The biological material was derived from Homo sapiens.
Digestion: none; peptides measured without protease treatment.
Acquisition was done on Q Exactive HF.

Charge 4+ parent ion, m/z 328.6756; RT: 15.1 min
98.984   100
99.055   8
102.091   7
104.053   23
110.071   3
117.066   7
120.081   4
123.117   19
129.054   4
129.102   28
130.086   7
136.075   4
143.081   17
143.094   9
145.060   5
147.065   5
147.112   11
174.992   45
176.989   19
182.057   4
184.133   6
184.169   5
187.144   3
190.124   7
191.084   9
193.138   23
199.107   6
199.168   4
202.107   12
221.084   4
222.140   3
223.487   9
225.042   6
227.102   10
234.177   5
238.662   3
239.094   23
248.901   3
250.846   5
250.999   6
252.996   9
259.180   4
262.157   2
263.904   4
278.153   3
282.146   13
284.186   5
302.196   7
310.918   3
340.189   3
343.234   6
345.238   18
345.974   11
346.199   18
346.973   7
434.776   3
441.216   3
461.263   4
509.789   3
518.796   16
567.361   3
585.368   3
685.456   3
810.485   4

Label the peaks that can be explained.
imm. M (104.053), a2 (117.066), y1-H2O (129.102), y1-NH3 (130.086), imm. Y (136.075), b2 (145.060), y1 (147.112), y2 (278.153), y8 3+ (346.199), y3 (441.216), y7-H2O 2+ (461.263), y8-H2O 2+ (509.789), y8 2+ (518.796), y6 (810.485)

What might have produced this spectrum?
GSMPELKKYMK
Estimated probability: 0.99
Runners-up: n/a